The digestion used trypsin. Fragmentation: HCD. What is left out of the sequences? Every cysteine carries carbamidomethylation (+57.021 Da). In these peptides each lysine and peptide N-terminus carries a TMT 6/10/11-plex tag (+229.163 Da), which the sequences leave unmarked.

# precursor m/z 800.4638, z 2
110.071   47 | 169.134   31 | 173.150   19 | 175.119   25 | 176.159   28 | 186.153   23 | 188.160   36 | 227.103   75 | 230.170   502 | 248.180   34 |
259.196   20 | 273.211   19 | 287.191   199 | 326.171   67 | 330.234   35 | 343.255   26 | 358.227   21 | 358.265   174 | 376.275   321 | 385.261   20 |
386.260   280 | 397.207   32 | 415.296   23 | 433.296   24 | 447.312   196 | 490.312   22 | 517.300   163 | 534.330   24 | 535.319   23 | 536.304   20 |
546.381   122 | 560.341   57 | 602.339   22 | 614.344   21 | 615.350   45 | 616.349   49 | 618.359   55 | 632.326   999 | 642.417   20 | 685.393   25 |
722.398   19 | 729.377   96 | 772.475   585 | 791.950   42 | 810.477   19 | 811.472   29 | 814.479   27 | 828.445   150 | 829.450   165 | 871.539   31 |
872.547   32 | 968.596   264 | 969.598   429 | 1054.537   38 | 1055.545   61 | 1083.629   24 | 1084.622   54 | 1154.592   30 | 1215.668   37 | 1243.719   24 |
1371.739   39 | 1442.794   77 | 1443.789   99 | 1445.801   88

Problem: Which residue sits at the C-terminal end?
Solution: K (lysine).

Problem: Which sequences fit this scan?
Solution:
* GVMDPVPEVAK | near certain

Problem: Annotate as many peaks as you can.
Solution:
376.275  y1
447.312  y2
546.381  y3
772.475  y5
871.539  y6
968.596  y7
1083.629  y8
287.191  b1
386.260  b2
517.300  b3
632.326  b4
729.377  b5
828.445  b6
1054.537  b8
259.196  a1
358.265  a2
791.950  parent-NH3++
227.103  internal PE
326.171  internal VPE
397.207  internal PEVA
230.170  intact tag
872.547  y6 13C

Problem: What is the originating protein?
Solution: Sphingosine-1-phosphate lyase 1 (Sgpl1, Q8R0X7, Mus musculus), residues 293 to 303.

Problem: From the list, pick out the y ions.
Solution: y1, y2, y3, y5, y6, y7 and y8.

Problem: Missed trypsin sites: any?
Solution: No.

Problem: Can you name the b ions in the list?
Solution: b1, b2, b3, b4, b5, b6 and b8.